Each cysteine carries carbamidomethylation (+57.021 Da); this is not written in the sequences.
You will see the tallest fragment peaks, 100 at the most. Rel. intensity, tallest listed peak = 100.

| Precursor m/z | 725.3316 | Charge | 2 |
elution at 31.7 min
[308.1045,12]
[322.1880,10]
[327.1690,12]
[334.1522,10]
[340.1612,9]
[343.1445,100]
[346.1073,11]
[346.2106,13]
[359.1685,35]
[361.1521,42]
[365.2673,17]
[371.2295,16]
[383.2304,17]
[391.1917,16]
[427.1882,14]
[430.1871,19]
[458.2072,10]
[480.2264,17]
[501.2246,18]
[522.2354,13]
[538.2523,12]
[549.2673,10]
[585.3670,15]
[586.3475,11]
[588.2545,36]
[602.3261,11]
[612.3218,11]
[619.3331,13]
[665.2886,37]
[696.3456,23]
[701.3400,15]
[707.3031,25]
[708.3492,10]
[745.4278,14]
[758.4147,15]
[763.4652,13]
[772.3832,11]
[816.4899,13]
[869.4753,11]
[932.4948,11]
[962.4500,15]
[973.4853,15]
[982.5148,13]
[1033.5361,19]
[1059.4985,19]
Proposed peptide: ENFPNFLSACDK[Label:13C(6)15N(2)]
Estimated probability: 0.99
Mods: a heavy SILAC label on K12; Elemental formula: C57[13C]6H92N14[15N]2O21S; Precursor error: +0.1 ppm; Bond coverage: 6 of 11; Neutral mass: 1448.649 Da; Residues the ladder does not order: E1-F3, N5-F6, C10-K12
What each peak is: y3 +CDK[Label:13C(6)15N(2)] 430.1871, y4 +A 501.2246, y5 +S 588.2545, y6 +L 701.3400, y8 +NF 962.4500, y9 +P 1059.4985

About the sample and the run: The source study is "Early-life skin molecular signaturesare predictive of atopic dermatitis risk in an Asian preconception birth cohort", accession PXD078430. Sampled organism(s): Homo sapiens. Protease used: trypsin. Tandem mass spectra were obtained on Orbitrap Eclipse by means of HCD fragmentation.